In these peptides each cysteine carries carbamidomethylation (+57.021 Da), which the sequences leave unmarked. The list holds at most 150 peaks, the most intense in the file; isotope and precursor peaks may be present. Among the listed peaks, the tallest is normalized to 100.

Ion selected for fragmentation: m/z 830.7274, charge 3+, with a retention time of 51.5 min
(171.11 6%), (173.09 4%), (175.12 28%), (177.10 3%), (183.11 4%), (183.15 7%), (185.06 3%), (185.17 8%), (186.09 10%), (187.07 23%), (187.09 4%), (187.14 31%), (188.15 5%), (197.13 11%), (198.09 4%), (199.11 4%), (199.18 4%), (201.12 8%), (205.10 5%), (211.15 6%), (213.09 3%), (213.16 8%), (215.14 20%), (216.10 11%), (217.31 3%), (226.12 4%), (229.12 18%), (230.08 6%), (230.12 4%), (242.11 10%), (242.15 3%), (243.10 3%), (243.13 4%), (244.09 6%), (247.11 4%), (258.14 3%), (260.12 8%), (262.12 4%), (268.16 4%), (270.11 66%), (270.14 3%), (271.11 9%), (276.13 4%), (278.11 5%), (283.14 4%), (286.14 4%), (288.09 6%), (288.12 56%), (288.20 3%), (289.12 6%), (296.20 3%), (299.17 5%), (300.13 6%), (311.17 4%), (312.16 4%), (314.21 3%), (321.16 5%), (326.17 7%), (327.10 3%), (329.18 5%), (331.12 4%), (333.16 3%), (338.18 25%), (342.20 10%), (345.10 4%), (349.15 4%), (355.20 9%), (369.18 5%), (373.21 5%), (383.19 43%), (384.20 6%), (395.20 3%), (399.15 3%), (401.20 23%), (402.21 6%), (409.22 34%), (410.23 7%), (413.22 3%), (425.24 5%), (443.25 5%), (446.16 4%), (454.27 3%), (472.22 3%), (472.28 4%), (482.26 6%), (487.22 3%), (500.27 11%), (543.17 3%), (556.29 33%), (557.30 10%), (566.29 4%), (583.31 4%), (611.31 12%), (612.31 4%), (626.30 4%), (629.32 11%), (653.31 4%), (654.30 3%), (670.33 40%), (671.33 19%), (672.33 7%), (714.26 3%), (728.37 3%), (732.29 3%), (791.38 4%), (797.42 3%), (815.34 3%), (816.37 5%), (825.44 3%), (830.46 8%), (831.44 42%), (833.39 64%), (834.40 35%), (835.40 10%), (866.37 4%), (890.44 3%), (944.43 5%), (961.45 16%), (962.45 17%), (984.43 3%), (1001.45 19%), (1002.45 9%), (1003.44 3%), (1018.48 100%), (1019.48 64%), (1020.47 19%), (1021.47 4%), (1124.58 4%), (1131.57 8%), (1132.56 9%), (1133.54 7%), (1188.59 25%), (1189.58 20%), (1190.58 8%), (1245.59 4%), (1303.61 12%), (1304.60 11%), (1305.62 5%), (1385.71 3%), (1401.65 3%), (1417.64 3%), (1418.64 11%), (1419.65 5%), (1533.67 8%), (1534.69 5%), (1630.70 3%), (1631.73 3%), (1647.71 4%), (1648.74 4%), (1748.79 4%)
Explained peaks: 175.12 [y1], 338.18 [y2], 409.22 [y3], 556.29 [y4], 670.33 [y5], 833.39 [y6], 961.45 [y7], 1018.48 [y8], 1131.57 [y9], 566.29 [y9^2], 1188.59 [y10], 1303.61 [y11], 1418.64 [y12], 1533.67 [y13], 1647.71 [y14], 187.07 [b2], 288.12 [b3], 401.20 [b4], 500.27 [b5], 629.32 [b6], 321.16 [y2-NH3], 270.14 [y4-NH3^2], 653.31 [y5-NH3], 816.37 [y6-NH3], 944.43 [y7-NH3], 1001.45 [y8-NH3], 866.37 [y15-NH3^2], 270.11 [b3-H2O], 383.19 [b4-H2O], 482.26 [b5-H2O], 611.31 [b6-H2O], 825.44 [b8-H2O], 260.12 [a3], 373.21 [a4], 472.28 [a5], 171.11 [internal GL], 173.09 [internal AT], 185.17 [internal IV-CO], 186.09 [internal GQ], 187.14 [internal TI-CO], 197.13 [internal TI-H2O], 198.09 [internal TN-H2O], 201.12 [internal VE-CO], 213.16 [internal IV], 215.14 [internal TI], 216.10 [internal TN], 229.12 [internal VE], 230.08 [internal ND], 243.13 [internal EL], 262.12 [internal NF], 278.11 [internal YN], 286.14 [internal DGL], 296.20 [internal TIV-H2O], 299.17 [internal LGQ], 311.17 [internal LTN-H2O], 314.21 [internal TIV], 329.18 [internal LTN], 331.12 [internal TND], 333.16 [internal NFA], 342.20 [internal IVE], 345.10 [internal NDN[Deamidated]], 349.15 [internal GQY], 443.25 [internal TIVE], 188.15 [internal TI-CO isotope], 230.12 [internal VE isotope], 271.11 [b3-H2O isotope], 289.12 [b3 isotope], 384.20 [b4-H2O isotope], 402.21 [b4 isotope], 410.23 [y3 isotope], 557.30 [y4 isotope], 612.31 [b6-H2O isotope], 654.30 [y5-NH3 isotope], 671.33 [y5 isotope], 834.40 [y6 isotope], 835.40 [y6 2nd isotope], 962.45 [y7 isotope], 1002.45 [y8-NH3 isotope], 1019.48 [y8 isotope], 1020.47 [y8 2nd isotope], 1021.47 [y8 3rd isotope], 1419.65 [y12 isotope]
Best hit: DATIVELTNDN[Deamidated]DGLGQYNFAYR 90%
Modifications: deamidation on N11 | Monoisotopic mass: 2489.1347 Da | Explained intensity: 77% | Bonds covered: 19 of 21 | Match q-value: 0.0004 | Precursor neutral mass: 2489.160 Da | Order taken from the database: D1-A2, L7-T8

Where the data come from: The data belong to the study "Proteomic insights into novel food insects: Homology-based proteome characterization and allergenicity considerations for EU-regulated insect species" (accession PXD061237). Six edible insect species were profiled by nanoflow LC-MS/MS to build homology-based protein databases and detect allergens. The design compares species rather than treatments. The digest was prepared with trypsin. Data were collected on Q Exactive HF.